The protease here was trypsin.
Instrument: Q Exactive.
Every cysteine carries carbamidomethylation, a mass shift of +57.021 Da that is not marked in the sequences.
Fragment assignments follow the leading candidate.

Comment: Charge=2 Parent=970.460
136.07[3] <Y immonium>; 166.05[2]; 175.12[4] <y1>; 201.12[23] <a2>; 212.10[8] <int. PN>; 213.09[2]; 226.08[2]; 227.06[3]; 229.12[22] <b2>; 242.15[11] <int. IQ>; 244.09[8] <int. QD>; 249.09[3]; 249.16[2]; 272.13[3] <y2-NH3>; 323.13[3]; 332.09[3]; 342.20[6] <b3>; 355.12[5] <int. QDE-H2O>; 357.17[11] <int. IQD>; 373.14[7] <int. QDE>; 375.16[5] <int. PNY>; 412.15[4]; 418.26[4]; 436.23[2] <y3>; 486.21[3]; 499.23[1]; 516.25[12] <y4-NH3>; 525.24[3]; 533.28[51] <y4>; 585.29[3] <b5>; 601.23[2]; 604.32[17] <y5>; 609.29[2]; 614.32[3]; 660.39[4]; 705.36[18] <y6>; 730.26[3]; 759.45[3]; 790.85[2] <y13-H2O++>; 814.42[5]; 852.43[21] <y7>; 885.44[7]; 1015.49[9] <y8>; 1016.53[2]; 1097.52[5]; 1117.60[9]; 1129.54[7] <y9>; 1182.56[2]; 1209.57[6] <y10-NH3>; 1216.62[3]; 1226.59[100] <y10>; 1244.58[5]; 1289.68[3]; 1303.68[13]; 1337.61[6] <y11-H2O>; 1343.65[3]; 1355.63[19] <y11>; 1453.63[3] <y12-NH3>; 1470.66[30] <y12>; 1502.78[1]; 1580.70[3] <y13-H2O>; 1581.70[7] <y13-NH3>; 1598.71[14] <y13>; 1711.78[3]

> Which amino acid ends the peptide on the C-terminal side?
Arginine (R)

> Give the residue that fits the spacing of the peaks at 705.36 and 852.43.
Measured gap 147.07 versus residue mass 147.07: a match to phenylalanine (F).

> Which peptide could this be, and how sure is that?
1. DIIQDEPNYFTAPFNR - very high, 99%